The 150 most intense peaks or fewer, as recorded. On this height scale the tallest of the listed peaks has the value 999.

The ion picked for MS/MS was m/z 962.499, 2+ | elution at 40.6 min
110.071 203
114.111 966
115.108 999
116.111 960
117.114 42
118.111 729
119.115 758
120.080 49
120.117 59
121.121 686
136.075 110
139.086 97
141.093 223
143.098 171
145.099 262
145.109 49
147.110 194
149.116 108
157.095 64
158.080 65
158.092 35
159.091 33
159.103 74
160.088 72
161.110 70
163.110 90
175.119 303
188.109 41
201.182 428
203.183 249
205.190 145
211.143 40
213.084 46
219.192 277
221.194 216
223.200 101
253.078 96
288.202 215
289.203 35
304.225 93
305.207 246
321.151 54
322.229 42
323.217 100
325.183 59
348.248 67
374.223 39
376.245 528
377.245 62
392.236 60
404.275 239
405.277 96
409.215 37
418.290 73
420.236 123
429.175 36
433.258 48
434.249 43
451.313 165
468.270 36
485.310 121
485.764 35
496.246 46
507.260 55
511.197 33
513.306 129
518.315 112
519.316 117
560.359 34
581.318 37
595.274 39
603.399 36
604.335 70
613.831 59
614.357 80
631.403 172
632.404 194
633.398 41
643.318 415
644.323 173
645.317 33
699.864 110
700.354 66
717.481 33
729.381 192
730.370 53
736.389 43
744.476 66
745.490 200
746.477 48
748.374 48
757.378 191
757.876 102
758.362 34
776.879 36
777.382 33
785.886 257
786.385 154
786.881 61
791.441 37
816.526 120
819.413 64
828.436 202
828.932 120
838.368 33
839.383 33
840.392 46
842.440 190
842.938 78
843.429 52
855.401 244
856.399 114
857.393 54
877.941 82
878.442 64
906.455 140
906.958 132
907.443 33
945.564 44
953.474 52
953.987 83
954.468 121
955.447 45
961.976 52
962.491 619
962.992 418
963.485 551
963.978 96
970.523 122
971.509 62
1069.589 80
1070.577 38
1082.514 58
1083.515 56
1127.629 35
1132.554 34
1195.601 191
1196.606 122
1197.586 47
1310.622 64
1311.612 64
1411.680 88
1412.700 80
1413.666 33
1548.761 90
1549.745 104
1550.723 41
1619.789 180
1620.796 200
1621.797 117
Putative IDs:
  [+304.2054]-AHTDIQVPDFSAYR [secure]
Modifications: an iTRAQ 8-plex tag on the N-terminus
Molecular formula: C79[13C]7H130N23[15N]O26
Matched intensity: 51%
Protein: Ubiquinol-cytochrome c reductase, Rieske iron-sulfur polypeptide 1 (C7M84_011510, A0A3R7Q749)
Residues: 78-91
Observed mass: 1922.983 Da
Termini: one end was not made by the enzyme
Identified fragments:
175.119 y1
409.215 y3
496.246 y4
643.318 y5
855.401 y7
954.468 y8
1082.514 y9
1195.601 y10
1310.622 y11
1411.680 y12
1548.761 y13
376.245 b1
513.306 b2
614.357 b3
729.381 b4
970.523 b6
1069.589 b7
158.092 y1-NH3
321.151 y2-NH3
838.368 y7-NH3
348.248 a1
485.310 a2
953.474 prec-H2O²⁺
953.987 prec-NH3²⁺
962.491 prec²⁺
110.071 Imm-H
136.075 Imm-Y
114.111 tag reporter
115.108 tag reporter
116.111 tag reporter
117.114 tag reporter
118.111 tag reporter
119.115 tag reporter
120.117 tag reporter
121.121 tag reporter
377.245 b1 iso1
644.323 y5 iso1
856.399 y7 iso1
962.992 prec²⁺ iso1
963.485 prec²⁺ iso2
1083.515 y9 iso1
1196.606 y10 iso1

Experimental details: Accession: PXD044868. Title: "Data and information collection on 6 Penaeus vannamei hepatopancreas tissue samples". The origin of the sample is Penaeus vannamei. Experimental condition: material: hepatopancreas; treatment: white spot syndrome virus infection; time: 12 h post infection. Protease for the digest: trypsin. Mass spectrometer: Q Exactive HF.